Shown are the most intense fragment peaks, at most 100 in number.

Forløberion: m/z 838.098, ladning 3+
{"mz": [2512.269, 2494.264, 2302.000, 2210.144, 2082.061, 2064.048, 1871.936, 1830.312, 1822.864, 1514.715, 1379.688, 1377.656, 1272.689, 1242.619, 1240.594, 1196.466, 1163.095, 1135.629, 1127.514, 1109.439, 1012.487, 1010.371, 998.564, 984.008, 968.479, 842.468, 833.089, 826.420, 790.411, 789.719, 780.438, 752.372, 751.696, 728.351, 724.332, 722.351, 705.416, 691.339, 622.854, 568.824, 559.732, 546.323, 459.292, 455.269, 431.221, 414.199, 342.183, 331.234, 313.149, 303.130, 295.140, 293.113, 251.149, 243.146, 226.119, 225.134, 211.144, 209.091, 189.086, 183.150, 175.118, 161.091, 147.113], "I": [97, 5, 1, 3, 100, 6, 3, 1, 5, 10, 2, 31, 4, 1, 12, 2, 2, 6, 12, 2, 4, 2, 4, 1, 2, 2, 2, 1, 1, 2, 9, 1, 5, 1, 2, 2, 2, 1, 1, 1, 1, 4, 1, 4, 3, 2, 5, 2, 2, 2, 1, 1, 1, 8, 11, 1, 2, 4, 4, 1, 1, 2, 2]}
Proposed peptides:
#1 TSNKPLMIIHHLDECPHSQALK (prob. 99%)
Elemental formula: C109H178N32O32S2
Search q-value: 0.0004
From protein: Anterior gradient protein 2 homolog (AGR2, O95994)
Position in protein: 67-88
Order not shown by the fragments: T1-S2, P5-L6, M7-I9, E14-C15, P16-H17, A20-L21
Assigned peaks:
ion	m/z
y1	147.113
a2	161.091
int. PL-CO	183.150
b2	189.086
int. PL	211.144
int. NK	243.146
int. IH	251.149
b3	303.130
y3	331.234
int. PLM	342.183
b4-NH3	414.199
b4	431.221
int. PLMI	455.269
y4	459.292
y5	546.323
int. PLMIIH	705.416
y7	780.438
y17-H2O^2+	984.008
b9	998.564
y9	1012.487
y10	1127.514
b10	1135.629
y11	1240.594
b11	1272.689
y12	1377.656
y13	1514.715
y16	1871.936
y18-H2O	2064.048
y18	2082.061
y19	2210.144
parent	2512.269

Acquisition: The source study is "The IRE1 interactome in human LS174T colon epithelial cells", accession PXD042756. Sample from Homo sapiens. Experimental condition: strain: LS174T; material: colon epithelial cell line. Protease used: trypsin. The instrument was Q Exactive. Peaks come from MaxQuant's processed lists, in which most multiply charged fragments are given as 1+.